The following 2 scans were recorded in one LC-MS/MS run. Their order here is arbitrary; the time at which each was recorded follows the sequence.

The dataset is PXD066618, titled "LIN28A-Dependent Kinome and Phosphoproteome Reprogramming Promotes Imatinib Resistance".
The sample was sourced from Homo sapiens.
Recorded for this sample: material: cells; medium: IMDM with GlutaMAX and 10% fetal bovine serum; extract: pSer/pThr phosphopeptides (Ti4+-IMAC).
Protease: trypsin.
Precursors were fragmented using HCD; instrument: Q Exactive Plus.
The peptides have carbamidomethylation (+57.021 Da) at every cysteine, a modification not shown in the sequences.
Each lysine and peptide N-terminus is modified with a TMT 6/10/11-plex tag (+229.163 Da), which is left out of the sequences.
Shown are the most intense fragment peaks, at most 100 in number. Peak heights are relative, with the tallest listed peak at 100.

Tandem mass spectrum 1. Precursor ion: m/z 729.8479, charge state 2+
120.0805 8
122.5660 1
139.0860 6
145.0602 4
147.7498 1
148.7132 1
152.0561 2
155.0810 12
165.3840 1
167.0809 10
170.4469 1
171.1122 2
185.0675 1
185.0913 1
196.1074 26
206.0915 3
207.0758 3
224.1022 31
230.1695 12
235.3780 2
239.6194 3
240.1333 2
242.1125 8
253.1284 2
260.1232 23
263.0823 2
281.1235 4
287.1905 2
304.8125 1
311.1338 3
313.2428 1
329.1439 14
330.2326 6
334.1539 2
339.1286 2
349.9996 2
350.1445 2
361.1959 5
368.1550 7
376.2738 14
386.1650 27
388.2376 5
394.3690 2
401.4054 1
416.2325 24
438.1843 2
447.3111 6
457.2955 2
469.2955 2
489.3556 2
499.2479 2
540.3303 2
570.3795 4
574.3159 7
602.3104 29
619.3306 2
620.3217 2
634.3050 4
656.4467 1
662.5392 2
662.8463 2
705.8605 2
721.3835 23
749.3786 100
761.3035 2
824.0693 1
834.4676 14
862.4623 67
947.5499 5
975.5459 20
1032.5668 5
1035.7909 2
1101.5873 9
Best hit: GEWFLLGS[Phospho]PGS [confident]
Labelled peaks: 120.08: Imm-F, 145.06: y_2-H2O, 155.08: internal PG, 171.11: internal LG, 230.17: tag ion, 242.11: y_3-H2O, 260.12: y_3, 287.19: b_1, 329.14: y_4-H3PO4, 334.15: internal WF, 386.17: y_5-H3PO4, 388.24: a_2, 416.23: b_2, 499.25: y_6-H3PO4, 574.32: a_3, 602.31: b_3, 721.38: a_4, 749.38: b_4, 834.47: a_5, 862.46: b_5, 947.55: a_6, 975.55: b_6, 1032.57: b_7, 1101.59: b_8-H3PO4
RT (min): 167.2

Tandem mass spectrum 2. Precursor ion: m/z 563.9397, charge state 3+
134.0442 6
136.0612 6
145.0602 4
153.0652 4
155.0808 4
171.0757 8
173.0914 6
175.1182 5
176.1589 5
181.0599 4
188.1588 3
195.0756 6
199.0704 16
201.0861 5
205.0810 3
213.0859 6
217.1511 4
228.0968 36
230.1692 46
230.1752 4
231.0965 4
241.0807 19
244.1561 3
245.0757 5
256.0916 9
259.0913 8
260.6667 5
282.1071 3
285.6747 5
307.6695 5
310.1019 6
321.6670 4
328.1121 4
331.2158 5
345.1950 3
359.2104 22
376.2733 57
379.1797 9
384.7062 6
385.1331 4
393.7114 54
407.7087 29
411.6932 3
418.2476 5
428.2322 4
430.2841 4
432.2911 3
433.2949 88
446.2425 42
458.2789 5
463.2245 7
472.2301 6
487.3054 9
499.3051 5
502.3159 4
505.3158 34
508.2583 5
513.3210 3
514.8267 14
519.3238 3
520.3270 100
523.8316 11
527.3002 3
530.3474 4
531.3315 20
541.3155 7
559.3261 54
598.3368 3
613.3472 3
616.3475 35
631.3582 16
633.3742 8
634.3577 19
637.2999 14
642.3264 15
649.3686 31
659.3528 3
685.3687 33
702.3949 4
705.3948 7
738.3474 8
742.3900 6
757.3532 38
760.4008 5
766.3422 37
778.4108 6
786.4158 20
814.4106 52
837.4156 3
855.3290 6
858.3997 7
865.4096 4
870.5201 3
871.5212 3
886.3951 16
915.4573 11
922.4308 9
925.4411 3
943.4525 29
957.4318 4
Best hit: ESLGS[Phospho]EEESGK [confident]
Labelled peaks: 145.06: internal SG, 217.15: y_2^2+, 230.17: tag ion, 231.10: internal EE-CO, 241.08: internal EE-H2O, 259.09: internal EE, 260.67: y_3^2+, 331.22: a_1, 359.21: b_1, 376.27: y_1, 418.25: a_2, 428.23: b_2-H2O, 433.29: y_2, 446.24: b_2, 502.32: y_3-H2O, 520.33: y_3, 531.33: a_3, 541.32: b_3-H2O, 559.33: b_3, 598.34: b_4-H2O, 616.35: b_4, 631.36: y_4-H2O, 649.37: y_4, 685.37: b_5-H3PO4, 760.40: y_5-H2O, 778.41: y_5, 814.41: b_6-H3PO4, 943.45: b_7-H3PO4
RT (min): 66.3